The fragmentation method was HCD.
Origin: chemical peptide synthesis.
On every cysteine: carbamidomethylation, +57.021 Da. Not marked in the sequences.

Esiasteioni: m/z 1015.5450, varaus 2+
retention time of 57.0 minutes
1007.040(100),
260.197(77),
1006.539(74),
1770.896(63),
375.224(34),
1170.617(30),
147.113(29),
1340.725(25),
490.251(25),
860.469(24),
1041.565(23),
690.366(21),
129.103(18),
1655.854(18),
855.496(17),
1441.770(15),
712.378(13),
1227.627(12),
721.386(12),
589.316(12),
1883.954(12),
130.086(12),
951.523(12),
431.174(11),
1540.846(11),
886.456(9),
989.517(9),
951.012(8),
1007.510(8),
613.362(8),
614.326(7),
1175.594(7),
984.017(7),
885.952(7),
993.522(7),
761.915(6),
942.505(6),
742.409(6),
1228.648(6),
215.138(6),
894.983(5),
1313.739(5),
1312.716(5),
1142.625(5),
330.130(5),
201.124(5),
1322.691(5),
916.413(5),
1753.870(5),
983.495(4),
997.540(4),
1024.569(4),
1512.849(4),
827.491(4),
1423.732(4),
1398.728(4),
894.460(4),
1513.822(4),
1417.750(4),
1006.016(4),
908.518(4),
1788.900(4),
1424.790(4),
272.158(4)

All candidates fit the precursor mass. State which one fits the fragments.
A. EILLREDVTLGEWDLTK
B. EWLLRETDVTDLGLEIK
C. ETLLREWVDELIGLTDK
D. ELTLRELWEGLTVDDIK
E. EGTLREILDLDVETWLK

ELTLRELWEGLTVDDIK, candidate D. Matched b and y ions per candidate: 4 for A, 7 for B, 6 for C, 26 for D and 7 for E.

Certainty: 99%
Ion assignments: 129.103 -> y1-H2O, 130.086 -> y1-NH3, 147.113 -> y1, 201.124 -> TV internal, 215.138 -> a2, 260.197 -> y2, 272.158 -> GLT internal, 330.130 -> VDD internal, 375.224 -> y3, 431.174 -> TVDD internal, 490.251 -> y4, 589.316 -> y5, 613.362 -> b5, 614.326 -> b10^2, 690.366 -> y6, 712.378 -> b12-H2O^2, 721.386 -> b12^2, 742.409 -> b6, 761.915 -> b13-H2O^2, 855.496 -> b7, 860.469 -> y8, 885.952 -> b15^2, 886.456 -> b15^2 M+1, 942.505 -> b16^2, 951.012 -> y16^2, 989.517 -> y9, 1006.539 -> p-H2O^2, 1007.040 -> p-NH3^2, 1041.565 -> b8, 1142.625 -> a9, 1170.617 -> b9, 1175.594 -> y10, 1227.627 -> b10, 1322.691 -> b11-H2O, 1340.725 -> b11, 1423.732 -> b12-H2O, 1441.770 -> b12, 1512.849 -> a13, 1540.846 -> b13, 1655.854 -> b14, 1753.870 -> b15-NH3, 1770.896 -> b15, 1883.954 -> b16